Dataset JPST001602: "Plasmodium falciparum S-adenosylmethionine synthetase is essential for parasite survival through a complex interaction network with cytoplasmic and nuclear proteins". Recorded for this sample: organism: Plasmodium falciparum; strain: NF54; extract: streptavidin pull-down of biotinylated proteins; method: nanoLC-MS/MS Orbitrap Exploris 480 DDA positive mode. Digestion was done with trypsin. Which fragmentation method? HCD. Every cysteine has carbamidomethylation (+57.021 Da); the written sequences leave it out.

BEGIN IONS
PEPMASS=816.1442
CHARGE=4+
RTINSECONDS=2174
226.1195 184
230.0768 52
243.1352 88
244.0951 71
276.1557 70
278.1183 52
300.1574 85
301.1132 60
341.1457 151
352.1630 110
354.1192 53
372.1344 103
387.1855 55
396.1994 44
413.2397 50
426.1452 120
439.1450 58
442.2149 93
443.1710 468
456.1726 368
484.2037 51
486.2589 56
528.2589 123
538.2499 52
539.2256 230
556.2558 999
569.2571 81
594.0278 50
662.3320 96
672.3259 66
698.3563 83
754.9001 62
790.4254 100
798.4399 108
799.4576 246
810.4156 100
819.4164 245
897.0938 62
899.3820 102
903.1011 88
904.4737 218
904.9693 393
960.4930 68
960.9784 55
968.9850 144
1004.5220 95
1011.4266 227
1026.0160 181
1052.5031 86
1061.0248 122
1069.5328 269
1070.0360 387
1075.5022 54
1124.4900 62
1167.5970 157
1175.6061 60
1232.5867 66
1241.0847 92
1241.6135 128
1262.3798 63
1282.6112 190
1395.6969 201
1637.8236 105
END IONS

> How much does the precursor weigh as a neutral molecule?
Applying (m/z − 1.00728) × 4 yields 3260.548 Da.

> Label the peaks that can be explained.
276.16 -> y(2) +EK | 662.33 -> y(5) +KEE | 790.43 -> y(6) +K | 1004.52 -> y(8) +VD | 1167.60 -> y(9) +Y | 1282.61 -> y(10) +D | 1395.70 -> y(11) +I | 698.36 -> y(11)^2 | 754.90 -> y(12)^2 +I | 1637.82 -> y(13) +E | 819.42 -> y(13)^2 | 904.47 -> y(15)^2 +GI | 968.99 -> y(16)^2 +E | 1026.02 -> y(17)^2 +N | 1069.53 -> y(18)^2 +S | 1241.08 -> y(21)^2 +DDL | 372.13 -> b(3) +NPC | 443.17 -> b(4) +A | 556.26 -> b(5) +I | 1011.43 -> b(9) | 1124.49 -> b(10) +L | 387.19 -> y(3)-18 | 810.42 -> y(13)-18^2 | 960.49 -> y(16)-17^2 | 1061.02 -> y(18)-17^2 | 1232.59 -> y(21)-17^2 | 354.12 -> b(3)-18 | 426.15 -> b(4)-17 | 538.25 -> b(5)-18 | 539.23 -> b(5)-17 | 528.26 -> a(5) | 226.12 -> internal PQ | 243.14 -> internal IE | 244.10 -> internal QD | 300.16 -> internal EGI | 301.11 -> internal NEG | 341.15 -> internal PQD | 413.24 -> internal GIEI | 442.21 -> internal PCAI | 456.17 -> internal PQDD | 569.26 -> internal PQDDL | 904.97 -> y(15)^2 isotope | 1070.04 -> y(18)^2 isotope

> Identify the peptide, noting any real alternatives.
#1 NPCAIPQDDLSNEGIEIIDYVDKKEEEK: confident

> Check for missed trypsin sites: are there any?
The number of missed sites is 2: after K23 and K24.

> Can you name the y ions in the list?
y2, y5, y6, y8, y9, y10, y11, y12, y13, y15, y16, y17, y18 and y21.